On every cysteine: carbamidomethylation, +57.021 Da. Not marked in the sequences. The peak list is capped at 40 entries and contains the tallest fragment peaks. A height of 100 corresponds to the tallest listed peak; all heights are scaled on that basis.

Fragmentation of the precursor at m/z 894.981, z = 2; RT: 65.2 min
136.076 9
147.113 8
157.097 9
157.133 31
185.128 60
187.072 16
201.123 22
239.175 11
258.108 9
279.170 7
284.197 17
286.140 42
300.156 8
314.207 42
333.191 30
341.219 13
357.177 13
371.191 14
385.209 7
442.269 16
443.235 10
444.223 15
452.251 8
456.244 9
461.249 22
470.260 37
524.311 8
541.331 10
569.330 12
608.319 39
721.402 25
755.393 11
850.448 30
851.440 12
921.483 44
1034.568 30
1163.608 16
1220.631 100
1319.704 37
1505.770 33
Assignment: ALVGEVGELAELFQWK
How sure: secure
Modifications: none
Chemical formula: C84H129N19O24
Calculated monoisotopic mass: 1787.9458 Da
Backbone bonds with an ion: 14 of 15
Species: Homo sapiens
Precursor neutral mass: 1787.947 Da
Ions assigned:
147.113 y1
333.191 y2
461.249 y3
608.319 y4
721.402 y5
850.448 y6
921.483 y7
1034.568 y8
1163.608 y9
1220.631 y10
1319.704 y11
1505.770 y13
185.128 b2
284.197 b3
341.219 b4
470.260 b5
569.330 b6
755.393 b8
444.223 y3-NH3
452.251 b5-H2O
157.133 a2
442.269 a5
541.331 a6
157.097 int. VG
187.072 int. GE
286.140 int. VGE
300.156 int. GEL
371.191 int. GELA
385.209 int. VGEV

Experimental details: Species sampled: Homo sapiens. Fragmentation: HCD.